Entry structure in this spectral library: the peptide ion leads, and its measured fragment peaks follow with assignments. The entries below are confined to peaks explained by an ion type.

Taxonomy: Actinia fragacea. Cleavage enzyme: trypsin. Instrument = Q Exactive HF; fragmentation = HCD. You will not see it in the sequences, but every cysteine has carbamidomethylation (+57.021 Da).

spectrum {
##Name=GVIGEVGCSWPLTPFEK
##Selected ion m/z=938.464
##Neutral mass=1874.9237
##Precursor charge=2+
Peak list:
120.0803  18 [imm(F)];
129.1015  15 [a2];
157.0961  9 [b2];
171.1122  8 [int(IG)];
187.0699  7 [int(GE)];
258.1426  8 [y2-H2O];
300.1543  10 [int(IGE)];
312.1900  8 [int(PLT)];
327.2006  9 [b4];
343.1582  11 [int(GEVG)];
456.2426  11 [b5];
520.2734  100 [y4];
555.3106  7 [b6];
621.3177  26 [y5];
734.3978  6 [y6];
813.4415  13 [y7-H2O];
831.4557  91 [y7];
1017.5240  16 [y8];
1104.5653  12 [y9];
1264.5931  12 [y10];
1321.6202  48 [y11];
1420.6790  16 [y12];
1606.7416  18 [y14]
}
How sure: very strong

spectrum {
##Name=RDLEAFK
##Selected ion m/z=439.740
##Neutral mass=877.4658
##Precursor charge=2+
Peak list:
102.0550  7 [imm(E)];
120.0805  100 [imm(F)];
129.1018  61 [y1-H2O];
130.0858  35 [y1-NH3];
147.1122  44 [y1];
294.1798  13 [y2];
486.2644  5 [a4];
514.2594  35 [b4];
557.3006  17 [a5];
585.2958  47 [b5];
704.3680  37 [a6];
732.3623  23 [b6]
}
How sure: strong

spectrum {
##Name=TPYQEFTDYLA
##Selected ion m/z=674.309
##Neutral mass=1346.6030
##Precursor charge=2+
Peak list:
102.0548  5 [imm(E)];
120.0805  17 [imm(F)];
136.0751  100 [imm(Y)];
203.1382  18 [y2];
389.1790  10 [int(PYQ)];
490.2248  9 [b4];
518.2230  9 [int(PYQE)];
619.2667  21 [b5];
665.2883  6 [prec-H2O++];
766.3325  9 [b6];
982.4098  67 [b8];
1145.4847  5 [b9]
}
How sure: very strong

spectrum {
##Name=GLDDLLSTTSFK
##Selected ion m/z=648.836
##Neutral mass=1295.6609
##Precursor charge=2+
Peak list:
120.0804  27 [imm(F)];
129.1020  13 [y1-H2O];
143.1174  100 [a2];
147.1122  14 [y1];
171.1121  47 [b2];
201.1225  19 [int(LS)];
229.1174  10 [int(LD)];
231.0603  6 [int(DD)];
286.1385  16 [b3];
294.1800  11 [y2];
344.1425  16 [int(LDD)];
381.2108  16 [y3];
401.1646  28 [b4];
482.2595  15 [y4];
486.2539  12 [a5];
514.2480  12 [b5];
583.3075  17 [y5];
670.3369  72 [y6];
783.4207  71 [y7];
896.5058  17 [y8];
1011.5321  20 [y9];
1126.5582  41 [y10]
}
How sure: very strong

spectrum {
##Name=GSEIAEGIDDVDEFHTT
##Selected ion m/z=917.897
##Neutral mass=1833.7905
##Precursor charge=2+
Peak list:
102.0547  26 [y1-H2O];
127.0497  22 [b2-H2O];
145.0601  15 [b2];
243.1328  15 [int(EI)];
256.0914  100 [b3-H2O];
258.1072  18 [int(AEG)];
274.1018  91 [b3];
340.1600  22 [y3-H2O];
358.1716  42 [y3];
359.1913  28 [a4];
387.1853  35 [b4];
430.2267  21 [a5];
458.2207  16 [b5];
505.2367  19 [y4];
634.2788  17 [y5];
644.2836  16 [b7];
749.3047  31 [y6];
963.3991  24 [y8];
1060.4142  16 [y9-H2O];
1078.4263  62 [y9];
1191.5005  23 [y10];
1230.5139  20 [y11-H2O];
1248.5311  89 [y11];
1359.5586  28 [y12-H2O];
1377.5710  46 [y12];
1448.6047  59 [y13]
}
How sure: very strong

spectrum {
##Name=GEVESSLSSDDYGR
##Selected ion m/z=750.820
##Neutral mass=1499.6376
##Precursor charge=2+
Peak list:
136.0749  9 [imm(Y)];
159.0758  13 [a2];
175.1181  10 [y1];
187.0705  53 [b2];
201.1227  15 [int(SL)];
229.1173  25 [int(EV)];
232.1390  8 [y2];
258.1436  13 [a3];
286.1385  29 [b3];
395.2021  33 [y3];
415.1801  8 [b4];
510.2275  16 [y4];
625.2549  9 [y5];
712.2866  32 [y6];
799.3177  100 [y7];
912.4008  37 [y8];
999.4317  47 [y9];
1086.4645  90 [y10];
1197.4910  9 [y11-H2O];
1215.5087  41 [y11]
}
How sure: very strong